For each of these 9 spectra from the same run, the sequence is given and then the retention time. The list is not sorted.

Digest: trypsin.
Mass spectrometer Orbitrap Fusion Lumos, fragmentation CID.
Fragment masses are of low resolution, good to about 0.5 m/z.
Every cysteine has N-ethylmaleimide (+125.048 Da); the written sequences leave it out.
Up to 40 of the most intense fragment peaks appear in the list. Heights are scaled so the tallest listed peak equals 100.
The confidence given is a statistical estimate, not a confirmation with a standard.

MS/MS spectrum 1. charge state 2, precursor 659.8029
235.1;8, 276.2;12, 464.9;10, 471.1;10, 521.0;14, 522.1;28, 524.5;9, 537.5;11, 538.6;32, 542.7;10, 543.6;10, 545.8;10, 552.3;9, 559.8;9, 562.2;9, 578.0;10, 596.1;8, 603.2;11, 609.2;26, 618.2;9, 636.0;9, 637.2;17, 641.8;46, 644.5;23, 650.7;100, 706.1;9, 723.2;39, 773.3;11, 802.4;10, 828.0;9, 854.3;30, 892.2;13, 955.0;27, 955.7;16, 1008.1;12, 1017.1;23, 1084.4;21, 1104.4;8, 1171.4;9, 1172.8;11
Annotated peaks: y2 = 276.2 | y4 = 522.1 | y5 = 609.2 | y6 = 723.2 | y7 = 854.3 | y9 = 1084.4 | y9++ = 542.7 | y10 = 1171.4 | b2 = 235.1 | b4 = 464.9 | b5 = 596.1 | b5-H2O = 578.0 | precursor-H2O++ = 650.7
Rank 1: FSETMNSFVEK (almost certain, 99%)
Elution time: 41.3 minutes

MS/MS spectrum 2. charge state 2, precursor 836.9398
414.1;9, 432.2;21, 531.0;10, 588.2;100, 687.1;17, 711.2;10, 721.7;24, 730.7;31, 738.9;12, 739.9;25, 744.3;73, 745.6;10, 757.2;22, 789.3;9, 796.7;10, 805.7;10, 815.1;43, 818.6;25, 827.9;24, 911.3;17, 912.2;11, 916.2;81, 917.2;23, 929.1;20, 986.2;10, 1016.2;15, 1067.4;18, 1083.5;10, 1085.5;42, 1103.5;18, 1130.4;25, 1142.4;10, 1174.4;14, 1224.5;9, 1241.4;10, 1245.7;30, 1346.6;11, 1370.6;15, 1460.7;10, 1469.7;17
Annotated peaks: y4 = 432.2 | y5 = 531.0 | y6 = 588.2 | y7 = 687.1 | y8 = 744.3 | y9 = 815.1 | y10 = 916.2 | y12 = 1130.4 | y13 = 1245.7 | y14 = 1346.6 | y15 = 1460.7 | y15++ = 730.7 | b7 = 757.2 | b9 = 929.1 | b10 = 986.2 | b11 = 1085.5 | b12 = 1142.4 | b13 = 1241.4 | b14 = 1370.6 | b15 = 1469.7 | y4-H2O = 414.1 | b9-H2O = 911.3 | b11-H2O = 1067.4 | b13-NH3 = 1224.5 | precursor-H2O++ = 827.9 | y10 iso1 = 917.2
Rank 1: LVNTDDVTAGVGVEVGK (almost certain, 99%)
Elution time: 60.5 minutes

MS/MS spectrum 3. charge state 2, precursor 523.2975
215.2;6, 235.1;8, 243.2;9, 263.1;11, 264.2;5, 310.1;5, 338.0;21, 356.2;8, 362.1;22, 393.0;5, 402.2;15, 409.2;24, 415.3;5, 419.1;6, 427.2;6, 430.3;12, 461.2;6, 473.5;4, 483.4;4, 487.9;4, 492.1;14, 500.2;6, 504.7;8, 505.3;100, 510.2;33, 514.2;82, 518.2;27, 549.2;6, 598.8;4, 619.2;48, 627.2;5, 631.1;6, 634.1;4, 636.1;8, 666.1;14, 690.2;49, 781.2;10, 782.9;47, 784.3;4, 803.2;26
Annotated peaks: y3 = 362.1 | y4 = 461.2 | y5 = 518.2 | y6 = 619.2 | y6++ = 310.1 | y7 = 690.2 | y8 = 803.2 | y8++ = 402.2 | b2 = 243.2 | b3 = 356.2 | b4 = 427.2 | b3-H2O = 338.0 | b4-H2O = 409.2 | b5-H2O = 510.2 | b7-H2O = 666.1 | b8-NH3 = 781.2 | a2 = 215.2 | precursor-H2O++ = 514.2
Rank 1: EIIATGVNTK (almost certain, 99%)
Elution time: 18.5 minutes

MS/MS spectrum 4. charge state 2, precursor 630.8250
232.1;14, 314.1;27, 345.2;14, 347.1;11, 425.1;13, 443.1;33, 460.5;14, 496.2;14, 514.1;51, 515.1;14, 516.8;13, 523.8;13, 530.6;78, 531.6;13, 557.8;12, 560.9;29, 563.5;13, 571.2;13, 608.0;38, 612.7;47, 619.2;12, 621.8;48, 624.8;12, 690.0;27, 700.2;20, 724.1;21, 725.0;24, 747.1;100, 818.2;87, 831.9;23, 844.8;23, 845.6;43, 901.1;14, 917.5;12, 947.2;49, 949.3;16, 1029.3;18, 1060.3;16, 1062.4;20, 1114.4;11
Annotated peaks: y2 = 232.1 | y3 = 345.2 | y5 = 560.9 | y6 = 690.0 | y7 = 747.1 | y8 = 818.2 | y9 = 947.2 | y10 = 1060.3 | y10++ = 530.6 | b3 = 314.1 | b4 = 443.1 | b5 = 514.1 | b6 = 571.2 | b7 = 700.2 | b10 = 1029.3 | b4-H2O = 425.1 | b5-H2O = 496.2 | precursor-H2O++ = 621.8 | b5 iso1 = 515.1
Rank 1: SLLEAGETDLGR (almost certain, 99%)
Elution time: 46.7 minutes

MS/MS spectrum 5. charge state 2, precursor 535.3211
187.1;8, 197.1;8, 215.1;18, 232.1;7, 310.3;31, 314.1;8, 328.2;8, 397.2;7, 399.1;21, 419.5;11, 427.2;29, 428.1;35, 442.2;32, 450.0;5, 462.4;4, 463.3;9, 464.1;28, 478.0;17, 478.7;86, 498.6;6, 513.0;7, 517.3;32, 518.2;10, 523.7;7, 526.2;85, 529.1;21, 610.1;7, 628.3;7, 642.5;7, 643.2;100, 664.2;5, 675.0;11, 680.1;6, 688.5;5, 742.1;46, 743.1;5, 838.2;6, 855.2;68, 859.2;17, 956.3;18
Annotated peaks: y2 = 232.1 | y4 = 442.2 | y5 = 529.1 | y6 = 643.2 | y7 = 742.1 | y8 = 855.2 | y8++ = 428.1 | y9 = 956.3 | y9++ = 478.7 | b2 = 215.1 | b3 = 328.2 | b4 = 427.2 | b6 = 628.3 | b2-H2O = 197.1 | b6-H2O = 610.1 | a2 = 187.1 | a4 = 399.1 | precursor-H2O++ = 526.2 | y7 iso1 = 743.1
Rank 1: ITLVNSPIGR (almost certain, 99%)
Elution time: 47.0 minutes

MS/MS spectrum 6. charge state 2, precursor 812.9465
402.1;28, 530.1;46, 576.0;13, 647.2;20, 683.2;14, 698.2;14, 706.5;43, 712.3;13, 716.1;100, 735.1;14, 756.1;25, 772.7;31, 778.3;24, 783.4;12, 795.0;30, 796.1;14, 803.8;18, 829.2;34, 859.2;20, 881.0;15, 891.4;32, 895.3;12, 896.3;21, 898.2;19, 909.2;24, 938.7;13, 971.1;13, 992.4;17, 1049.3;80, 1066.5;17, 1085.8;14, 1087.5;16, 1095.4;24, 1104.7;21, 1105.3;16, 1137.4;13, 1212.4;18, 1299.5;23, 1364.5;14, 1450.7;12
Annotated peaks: y3 = 402.1 | y4 = 530.1 | y5 = 716.1 | y6 = 829.2 | y7 = 992.4 | y8 = 1049.3 | y9 = 1212.4 | y10 = 1299.5 | y11++ = 706.5 | b5 = 576.0 | b8 = 909.2 | b9 = 1095.4 | b12 = 1450.7 | y5-H2O = 698.2 | b7-H2O = 778.3 | b8-H2O = 891.4 | precursor-H2O++ = 803.8
Rank 1: VILSYGYLWQNIR (almost certain, 99%)
Elution time: 106.2 minutes

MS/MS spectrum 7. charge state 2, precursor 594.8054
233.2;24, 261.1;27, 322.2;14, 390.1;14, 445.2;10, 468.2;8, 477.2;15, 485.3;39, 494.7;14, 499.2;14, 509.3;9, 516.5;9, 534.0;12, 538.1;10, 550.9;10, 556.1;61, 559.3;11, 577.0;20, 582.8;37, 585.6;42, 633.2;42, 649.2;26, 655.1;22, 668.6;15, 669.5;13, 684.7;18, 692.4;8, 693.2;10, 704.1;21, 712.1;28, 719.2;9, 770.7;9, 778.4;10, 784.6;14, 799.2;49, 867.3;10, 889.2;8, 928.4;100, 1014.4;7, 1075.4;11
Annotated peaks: y2 = 322.2 | y3 = 485.3 | y4 = 556.1 | y5 = 655.1 | y6 = 712.1 | y7 = 799.2 | y8 = 928.4 | y9 = 1075.4 | b2 = 261.1 | b3 = 390.1 | b4 = 477.2 | b5 = 534.0 | b6 = 633.2 | b7 = 704.1 | b8 = 867.3 | b9 = 1014.4 | y3-NH3 = 468.2 | a2 = 233.2 | y4-H2O or y9++ = 538.1 | precursor-H2O++ = 585.6
Rank 1: IFESGVAYFR (almost certain, 99%)
Elution time: 60.7 minutes

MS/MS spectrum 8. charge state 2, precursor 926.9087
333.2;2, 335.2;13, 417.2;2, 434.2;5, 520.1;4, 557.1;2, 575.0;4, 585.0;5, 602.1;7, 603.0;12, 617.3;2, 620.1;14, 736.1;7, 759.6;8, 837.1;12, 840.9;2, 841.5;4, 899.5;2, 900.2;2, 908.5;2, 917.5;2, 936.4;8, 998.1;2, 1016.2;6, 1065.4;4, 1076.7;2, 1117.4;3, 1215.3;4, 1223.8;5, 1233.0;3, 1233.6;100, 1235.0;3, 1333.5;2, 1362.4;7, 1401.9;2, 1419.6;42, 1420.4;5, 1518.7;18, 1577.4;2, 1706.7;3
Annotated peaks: y4 = 520.1 | y6 = 736.1 | y7 = 837.1 | y8 = 936.4 | y9 = 1065.4 | y11 = 1233.6 | y12 = 1362.4 | y13 = 1419.6 | y14 = 1518.7 | y14++ = 759.6 | y15++ = 841.5 | b3 = 335.2 | b4 = 434.2 | b6 = 620.1 | b9 = 917.5 | b10 = 1016.2 | b11 = 1117.4 | b13 = 1333.5 | b16 = 1706.7 | b4-NH3 = 417.2 | b6-H2O = 602.1 | b6-NH3 = 603.0 | b9-NH3 = 900.2 | y13 iso1 = 1420.4
Rank 1: NGYVGEPAEVTSEDEEK (almost certain, 99%)
Elution time: 28.0 minutes

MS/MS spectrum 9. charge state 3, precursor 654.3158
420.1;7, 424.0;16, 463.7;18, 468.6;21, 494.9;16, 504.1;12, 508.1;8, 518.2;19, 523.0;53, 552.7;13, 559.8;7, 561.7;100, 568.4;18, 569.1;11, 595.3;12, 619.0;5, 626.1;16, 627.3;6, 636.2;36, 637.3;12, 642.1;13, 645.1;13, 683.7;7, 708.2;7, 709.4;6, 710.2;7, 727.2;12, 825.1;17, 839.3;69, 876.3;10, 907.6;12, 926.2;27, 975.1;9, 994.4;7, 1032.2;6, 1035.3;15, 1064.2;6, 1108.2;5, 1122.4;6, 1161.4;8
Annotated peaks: y4 = 508.1 | y5 = 595.3 | y6 = 710.2 | y7 = 825.1 | y8 = 926.2 | y8++ = 463.7 | y10 = 1122.4 | y10++ = 561.7 | b7 = 708.2 | b8 = 839.3 | b8++ = 420.1 | b9++ = 468.6 | b10 = 1035.3 | b10++ = 518.2 | b11++ = 569.1 | b12++ = 626.1 | b13++ = 683.7 | b14++ = 727.2 | b17++ = 907.6 | y9-H2O++ = 504.1 | y10-H2O++ = 552.7 | b11-H2O++ = 559.8
Rank 1: SGVHVEVMPVTDDSPYTK (almost certain, 99%)
Elution time: 53.2 minutes